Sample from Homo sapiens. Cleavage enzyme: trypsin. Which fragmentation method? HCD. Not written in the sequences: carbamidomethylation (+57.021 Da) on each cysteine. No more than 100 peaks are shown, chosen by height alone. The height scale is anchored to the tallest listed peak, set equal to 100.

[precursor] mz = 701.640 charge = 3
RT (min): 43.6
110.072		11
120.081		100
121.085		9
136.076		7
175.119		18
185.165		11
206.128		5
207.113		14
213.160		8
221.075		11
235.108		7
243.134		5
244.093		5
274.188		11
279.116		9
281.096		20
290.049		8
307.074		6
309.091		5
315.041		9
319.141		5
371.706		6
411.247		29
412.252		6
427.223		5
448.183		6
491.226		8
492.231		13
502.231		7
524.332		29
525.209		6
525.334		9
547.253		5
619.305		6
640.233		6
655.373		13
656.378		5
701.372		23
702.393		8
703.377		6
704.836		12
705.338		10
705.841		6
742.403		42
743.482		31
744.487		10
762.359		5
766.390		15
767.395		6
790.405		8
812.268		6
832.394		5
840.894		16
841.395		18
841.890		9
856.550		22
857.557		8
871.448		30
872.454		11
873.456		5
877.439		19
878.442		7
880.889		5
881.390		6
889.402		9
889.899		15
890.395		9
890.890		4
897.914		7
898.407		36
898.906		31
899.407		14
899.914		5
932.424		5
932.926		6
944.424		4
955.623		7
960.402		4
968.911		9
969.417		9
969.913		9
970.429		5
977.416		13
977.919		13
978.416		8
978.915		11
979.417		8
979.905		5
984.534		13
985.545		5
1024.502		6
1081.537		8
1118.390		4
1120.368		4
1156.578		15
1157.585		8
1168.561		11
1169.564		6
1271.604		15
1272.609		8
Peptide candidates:
1. FCN(deam)GTNHDGDIESMLHVR	0.98
Modifications: deamidation on N3
Formula: C86H131N27O31S2
Calculated monoisotopic mass: 2101.8946 Da
Matched intensity: 53%
Protein: Raftlin-2 (RFTN2, Q52LD8)
Organism: Homo sapiens
Precursor neutral mass: 2101.898 Da
Order taken from the database: F1-C2, G4-N6, G9-D10
Matched peaks: 110.072 = Imm-H, 120.081 = Imm-F, 121.085 = Imm-F 13C, 175.119 = y1, 206.128 = y3^2, 243.134 = int(IE), 274.188 = y2, 371.706 = y6^2, 411.247 = y3, 412.252 = y3 13C, 427.223 = y7-18^2, 524.332 = y4, 525.334 = y4 13C, 655.373 = y5, 656.378 = y5 13C, 704.836 = y12^2, 705.338 = y12^2 13C, 705.841 = y12^2 13C2, 742.403 = y6, 840.894 = y15^2, 841.395 = y15^2 13C, 841.890 = y15^2 13C2, 871.448 = y7, 872.454 = y7 13C, 873.456 = y7 13C2, 889.402 = y16-18^2, 889.899 = y16-17^2, 890.395 = y16-17^2 13C, 890.890 = y16-17^2 13C2, 898.407 = y16^2, 898.906 = y16^2 13C, 899.407 = y16^2 13C2, 899.914 = y16^2 13C3, 984.534 = y8, 985.545 = y8 13C, 1156.578 = y10, 1157.585 = y10 13C, 1271.604 = y11, 1272.609 = y11 13C
Apparently also in the isolation window: SFSGFSSSDNVLR, charge 2, m/z 701.84; its peaks: 235.108 = b2, 703.377 = y6, 790.405 = y7, 877.439 = y8, 1024.502 = y9, 1081.537 = y10, 1168.561 = y11